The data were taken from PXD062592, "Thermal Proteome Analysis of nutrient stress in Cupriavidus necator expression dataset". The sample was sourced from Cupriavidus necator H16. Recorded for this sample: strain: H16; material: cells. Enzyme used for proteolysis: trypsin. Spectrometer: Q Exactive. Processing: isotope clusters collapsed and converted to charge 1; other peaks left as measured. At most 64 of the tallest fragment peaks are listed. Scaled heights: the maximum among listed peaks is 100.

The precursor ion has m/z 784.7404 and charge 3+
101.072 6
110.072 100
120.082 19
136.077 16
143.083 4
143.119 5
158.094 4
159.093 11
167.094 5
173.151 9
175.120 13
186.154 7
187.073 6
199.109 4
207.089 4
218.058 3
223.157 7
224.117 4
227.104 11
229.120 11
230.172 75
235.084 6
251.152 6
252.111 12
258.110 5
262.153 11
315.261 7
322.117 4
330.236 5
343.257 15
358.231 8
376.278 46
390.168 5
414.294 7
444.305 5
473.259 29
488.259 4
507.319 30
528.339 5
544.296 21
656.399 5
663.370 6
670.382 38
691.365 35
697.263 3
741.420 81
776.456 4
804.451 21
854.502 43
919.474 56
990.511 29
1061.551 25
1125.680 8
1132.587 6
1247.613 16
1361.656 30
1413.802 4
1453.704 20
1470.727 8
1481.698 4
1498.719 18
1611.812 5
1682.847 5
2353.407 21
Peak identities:
376.278  y1
507.319  y2
670.382  y3
741.420  y4
854.502  y5
358.231  b1
473.259  b2
544.296  b3
691.365  b4
804.451  b5
919.474  b6
990.511  b7
1061.551  b8
1132.587  b9
1247.613  b10
1361.656  b11
1498.719  b12
1611.812  b13
1682.847  b14
1481.698  b12-NH3
330.236  a1
663.370  a4
776.456  a5
1470.727  a12
143.083  internal-AA
187.073  internal-DA
223.157  internal-HL-CO
224.117  internal-NH-CO
229.120  internal-LD
251.152  internal-HL
252.111  internal-NH
258.110  internal-DAA
101.072  Imm-Q
110.072  Imm-H
120.082  Imm-F
136.077  Imm-Y
230.172  tag ion
Proposed sequence: [TMT6plex]-QDAFLDAAADNHLAYMK[TMT6plex], probability 0.99
Modified residues: a TMT 6/10/11-plex tag on the N-terminus and a TMT 6/10/11-plex tag on K17
Monoisotopic mass: 2351.1986 Da
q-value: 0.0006
Observed mass: 2351.199 Da